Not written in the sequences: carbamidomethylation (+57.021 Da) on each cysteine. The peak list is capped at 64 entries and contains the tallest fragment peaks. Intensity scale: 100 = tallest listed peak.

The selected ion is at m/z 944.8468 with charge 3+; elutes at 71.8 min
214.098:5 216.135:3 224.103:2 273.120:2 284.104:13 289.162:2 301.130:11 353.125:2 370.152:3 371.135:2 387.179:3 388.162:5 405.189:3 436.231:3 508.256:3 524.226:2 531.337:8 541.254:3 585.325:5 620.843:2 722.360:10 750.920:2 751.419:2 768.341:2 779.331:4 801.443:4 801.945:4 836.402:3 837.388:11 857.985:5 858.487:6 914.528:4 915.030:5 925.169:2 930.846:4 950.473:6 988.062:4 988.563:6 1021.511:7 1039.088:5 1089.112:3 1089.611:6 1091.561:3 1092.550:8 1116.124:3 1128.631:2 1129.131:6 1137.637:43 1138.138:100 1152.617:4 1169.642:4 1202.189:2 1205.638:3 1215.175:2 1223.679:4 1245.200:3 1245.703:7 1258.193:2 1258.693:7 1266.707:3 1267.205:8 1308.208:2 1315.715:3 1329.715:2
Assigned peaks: b2-NH3 = 284.104, b2 = 301.130, b3-H2O = 370.152, b3-NH3 = 371.135, b3 = 388.162, y4 = 531.337, b4-H2O = 541.254, y11++ = 585.325, y12++ = 620.843, y14++ = 750.920, y14++ iso1 = 751.419, y15++ = 801.443, y15++ iso1 = 801.945, y16++ = 857.985, y16++ iso1 = 858.487, y17++ = 914.528, y17++ iso1 = 915.030, y18++ = 988.062, y18++ iso1 = 988.563, y20++ = 1089.112, y20++ iso1 = 1089.611, y21-H2O++ = 1128.631, y21-NH3++ = 1129.131, y21++ = 1137.637, y21++ iso1 = 1138.138, y11-NH3 = 1152.617, y11 = 1169.642, y23-NH3++ = 1258.193, y23-NH3++ iso1 = 1258.693, y23++ = 1266.707, y23++ iso1 = 1267.205, b24++ = 1329.715
Match: WNSK(carb)PTTFILTFLAPGANALDTVRR (high, 90%)
Formula: C129H202N36O36
Precursor mass error: +3.6 ppm
Share of listed intensity explained: 69%
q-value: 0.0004
From protein: Multidrug efflux system protein (acrB, A0A0S4KMK0)
Position in protein: 283-307
Taxon: Candidatus Nitrospira
Residues whose order the peaks leave open: W1-N2, F12-L13, P15-D21, T22-R24

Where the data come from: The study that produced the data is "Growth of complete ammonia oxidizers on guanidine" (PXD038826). organism=Candidatus Nitrospira inopinata. The digestion used trypsin. Acquisition: HCD on Q Exactive HF.